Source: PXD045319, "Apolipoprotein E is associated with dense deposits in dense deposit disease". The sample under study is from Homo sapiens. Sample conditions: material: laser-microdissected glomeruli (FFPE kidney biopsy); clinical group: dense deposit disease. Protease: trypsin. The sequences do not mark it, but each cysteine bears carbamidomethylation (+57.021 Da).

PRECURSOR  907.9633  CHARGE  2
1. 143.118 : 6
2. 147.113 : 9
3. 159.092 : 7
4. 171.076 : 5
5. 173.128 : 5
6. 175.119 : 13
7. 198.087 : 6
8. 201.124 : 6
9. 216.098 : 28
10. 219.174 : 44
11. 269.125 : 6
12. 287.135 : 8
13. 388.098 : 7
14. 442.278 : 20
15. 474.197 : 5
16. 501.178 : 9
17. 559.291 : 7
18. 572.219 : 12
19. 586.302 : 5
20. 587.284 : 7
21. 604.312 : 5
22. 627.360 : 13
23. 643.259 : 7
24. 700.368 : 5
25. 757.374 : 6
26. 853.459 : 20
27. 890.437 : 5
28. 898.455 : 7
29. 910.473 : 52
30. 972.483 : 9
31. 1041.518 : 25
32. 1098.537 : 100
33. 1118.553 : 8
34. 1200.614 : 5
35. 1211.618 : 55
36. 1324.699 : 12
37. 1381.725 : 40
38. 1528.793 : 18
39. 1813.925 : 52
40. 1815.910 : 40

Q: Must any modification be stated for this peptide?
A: No modifications to list.

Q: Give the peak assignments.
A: 175.119: y1 +R | 442.278: y4 +PLG | 627.360: y6 +GQ | 853.459: y8 +PE | 910.473: y9 +G | 1041.518: y10 +M | 1098.537: y11 +G | 1211.618: y12 +L | 1324.699: y13 +L | 1381.725: y14 +G | 1528.793: y15 +F | 216.098: b2 +NT | 287.135: b3 +A | 604.312: b6 +FGL | 198.087: b2-H2O | 269.125: b3-H2O | 474.197: b5-NH3 | 586.302: b6-H2O | 587.284: b6-NH3 | 700.368: b7-NH3

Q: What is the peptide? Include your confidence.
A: NTAFGLLGMGPEGQPLGR
Posterior probability: 0.99
Other candidates: none found

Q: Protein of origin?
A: Major vault protein (MVP, Q14764), residues 843 to 860.